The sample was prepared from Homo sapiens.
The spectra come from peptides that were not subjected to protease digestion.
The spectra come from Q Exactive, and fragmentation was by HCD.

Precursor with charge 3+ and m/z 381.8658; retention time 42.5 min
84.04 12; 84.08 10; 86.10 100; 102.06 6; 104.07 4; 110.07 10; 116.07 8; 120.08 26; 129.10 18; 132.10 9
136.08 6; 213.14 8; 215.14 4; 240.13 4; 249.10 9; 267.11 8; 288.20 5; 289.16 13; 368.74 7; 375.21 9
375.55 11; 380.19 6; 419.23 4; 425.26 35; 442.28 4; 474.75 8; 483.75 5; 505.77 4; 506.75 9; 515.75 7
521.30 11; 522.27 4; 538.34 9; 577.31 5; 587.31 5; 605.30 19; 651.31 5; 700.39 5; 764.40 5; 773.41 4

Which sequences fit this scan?
LEHLEM[Oxidation]RSL
Posterior probability: 99%

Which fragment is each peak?
86.10 -> L/I immonium | 84.04 -> E-H2O immonium | 110.07 -> H immonium | 506.75 -> b8++ | 132.10 -> y1 | 515.75 -> y8++ | 102.06 -> E immonium | 380.19 -> b3 | 764.40 -> y6 | 700.39 -> y6-CH4SO | 587.31 -> y5-CH4SO | 651.31 -> y5 | 483.75 -> y8-CH4SO++ | 522.27 -> y4 | 215.14 -> a2

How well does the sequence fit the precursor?
Taking 381.8657 as the calculated m/z, the error equals +0.2 ppm.

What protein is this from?
DNA polymerase epsilon catalytic subunit A (POLE, Q07864), residues 1465 to 1473.

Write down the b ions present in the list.
b3 and b8.

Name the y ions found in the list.
y1, y4, y5, y6 and y8.